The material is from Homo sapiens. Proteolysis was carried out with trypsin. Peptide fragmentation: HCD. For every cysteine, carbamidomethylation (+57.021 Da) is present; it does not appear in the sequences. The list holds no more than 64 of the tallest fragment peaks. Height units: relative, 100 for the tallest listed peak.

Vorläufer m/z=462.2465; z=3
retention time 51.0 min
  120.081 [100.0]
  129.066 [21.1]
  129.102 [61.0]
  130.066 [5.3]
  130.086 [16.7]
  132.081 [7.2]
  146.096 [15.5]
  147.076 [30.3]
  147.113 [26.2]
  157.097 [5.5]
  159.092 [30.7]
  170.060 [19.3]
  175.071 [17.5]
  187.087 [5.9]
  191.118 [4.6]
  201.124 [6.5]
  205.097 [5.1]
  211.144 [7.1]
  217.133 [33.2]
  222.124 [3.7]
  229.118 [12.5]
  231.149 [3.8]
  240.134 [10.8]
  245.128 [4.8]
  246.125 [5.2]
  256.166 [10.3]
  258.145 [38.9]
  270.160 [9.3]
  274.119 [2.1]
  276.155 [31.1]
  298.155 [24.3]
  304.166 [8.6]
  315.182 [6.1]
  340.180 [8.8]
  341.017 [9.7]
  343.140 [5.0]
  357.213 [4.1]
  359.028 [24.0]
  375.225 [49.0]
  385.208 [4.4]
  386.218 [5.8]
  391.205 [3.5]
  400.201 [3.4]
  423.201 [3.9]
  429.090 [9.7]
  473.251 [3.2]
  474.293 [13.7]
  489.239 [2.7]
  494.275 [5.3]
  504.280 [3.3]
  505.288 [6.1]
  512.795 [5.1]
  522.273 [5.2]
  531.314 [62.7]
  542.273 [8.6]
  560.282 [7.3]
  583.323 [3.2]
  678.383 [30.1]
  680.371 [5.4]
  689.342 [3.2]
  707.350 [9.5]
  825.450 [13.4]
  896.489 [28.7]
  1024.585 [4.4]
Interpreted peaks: 147.113 (y1); 276.155 (y2); 375.225 (y3); 474.293 (y4); 531.314 (y5); 678.383 (y6); 825.450 (y7); 896.489 (y8); 1024.585 (y9); 512.795 (y9 2+); 175.071 (b2); 245.128 (b4 2+); 560.282 (b5); 707.350 (b6); 129.102 (y1-H2O); 130.086 (y1-NH3); 258.145 (y2-H2O); 130.066 (y2-NH3 2+); 357.213 (y3-H2O); 504.280 (y9-NH3 2+); 343.140 (b3-H2O); 542.273 (b5-H2O); 689.342 (b6-H2O); 147.076 (a2); 157.097 (int GV); 201.124 (int VE-CO); 205.097 (int FG); 229.118 (int VE); 246.125 (int SW-CO); 256.166 (int GVV); 274.119 (int SW); 304.166 (int FGV); 315.182 (int WK); 385.208 (int GVVE); 386.218 (int WKA); 423.201 (int AFFG); 473.251 (int SWKA); 494.275 (int KAFF); 120.081 (Imm-F); 159.092 (Imm-W)
Assignment: SSWKAFFGVVEK 99%
Elemental formula: C67H97N15O17
Theoretical neutral mass: 1383.7187 Da
Precursor error: -0.7 ppm
Intensity explained: 74%
Bond coverage: 10 of 11
Species: Homo sapiens
Order not fixed by the main ion series: none